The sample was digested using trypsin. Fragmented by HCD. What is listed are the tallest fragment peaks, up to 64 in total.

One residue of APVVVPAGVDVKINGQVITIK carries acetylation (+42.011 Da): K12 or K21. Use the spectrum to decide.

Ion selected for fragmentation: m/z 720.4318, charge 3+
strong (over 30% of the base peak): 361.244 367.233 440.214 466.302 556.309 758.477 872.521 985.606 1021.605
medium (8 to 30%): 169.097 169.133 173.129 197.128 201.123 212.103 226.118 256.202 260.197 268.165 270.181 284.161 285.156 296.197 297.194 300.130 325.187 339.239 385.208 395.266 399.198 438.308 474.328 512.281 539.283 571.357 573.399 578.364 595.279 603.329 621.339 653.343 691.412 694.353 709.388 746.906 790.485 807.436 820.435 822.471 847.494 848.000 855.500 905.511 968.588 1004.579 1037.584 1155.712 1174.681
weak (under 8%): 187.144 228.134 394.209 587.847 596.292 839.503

Evidence: y3 at 361.244, y8 at 872.521 and y9 at 985.606. Fits K12. Does not fit K21. So it is K12: APVVVPAGVDVK[Acetyl]INGQVITIK.

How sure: 90%
Fragment ions: {"y8": 872.52, "y9": 985.61, "b5": 466.30, "b4": 367.23, "y3": 361.24, "int PAGVD": 440.21, "y7": 758.48, "b3": 268.17, "int PVV": 296.20, "y10": 1155.71, "b10": 905.51, "b2": 169.10, "a5": 438.31, "b11": 1004.58, "b12": 1174.68, "int PAGVDV": 539.28, "y16^2+ 13C": 848.00, "int PV": 197.13, "y4": 474.33, "int NGQ": 300.13, "a4": 339.24, "b9": 790.49, "y16^2+": 847.49, "b8": 691.41, "int PVVV": 395.27, "y5": 573.40, "y2": 260.20, "int DVK[Acetyl]": 385.21, "int NGQV": 399.20, "y9-NH3": 968.59, "int VPAG": 325.19, "int PV-CO": 169.13, "int ING": 285.16, "int VK[Acetyl]": 270.18, "int PAG": 226.12, "y10^2+": 578.36, "y8-NH3": 855.50, "b12^2+": 587.85, "int IN": 228.13}